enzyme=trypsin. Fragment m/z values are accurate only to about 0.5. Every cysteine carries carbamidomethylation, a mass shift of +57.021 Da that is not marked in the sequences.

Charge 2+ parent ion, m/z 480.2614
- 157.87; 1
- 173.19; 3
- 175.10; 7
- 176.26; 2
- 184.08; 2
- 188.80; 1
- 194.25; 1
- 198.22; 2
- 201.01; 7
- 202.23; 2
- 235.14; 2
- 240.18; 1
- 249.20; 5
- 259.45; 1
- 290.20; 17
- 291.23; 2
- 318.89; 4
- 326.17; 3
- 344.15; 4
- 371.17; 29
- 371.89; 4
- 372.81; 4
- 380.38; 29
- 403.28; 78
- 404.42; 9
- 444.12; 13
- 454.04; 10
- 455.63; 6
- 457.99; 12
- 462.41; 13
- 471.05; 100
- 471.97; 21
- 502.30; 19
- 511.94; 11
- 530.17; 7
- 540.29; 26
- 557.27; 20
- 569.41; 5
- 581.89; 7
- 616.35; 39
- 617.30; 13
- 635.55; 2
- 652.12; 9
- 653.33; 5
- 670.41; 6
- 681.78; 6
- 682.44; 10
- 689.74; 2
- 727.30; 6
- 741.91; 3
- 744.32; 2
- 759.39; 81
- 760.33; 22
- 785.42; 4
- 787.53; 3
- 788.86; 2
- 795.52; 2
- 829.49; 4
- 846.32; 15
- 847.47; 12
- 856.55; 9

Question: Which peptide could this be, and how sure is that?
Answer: LSE[+14.0157]NVIDR
Reliability: 0.90

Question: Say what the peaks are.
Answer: y1 175.10, y2 290.20, y3 403.28, y4 502.30, y5 616.35, y6 759.39, y6²⁺ 380.38, y7 846.32, b2 201.01, b3 344.15, b4 457.99, b5 557.27, b6 670.41, b7 785.42, y7-NH3 829.49, b3-H2O 326.17, b5-NH3 540.29, a2 173.19, precursor-H2O²⁺ 471.05, y3 iso1 404.42, y5 iso1 617.30, y6 iso1 760.33

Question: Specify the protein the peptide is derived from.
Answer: MICOS complex subunit MIC19 (CHCHD3, Q9NX63), residues 28 to 35.

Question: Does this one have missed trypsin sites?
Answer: None present.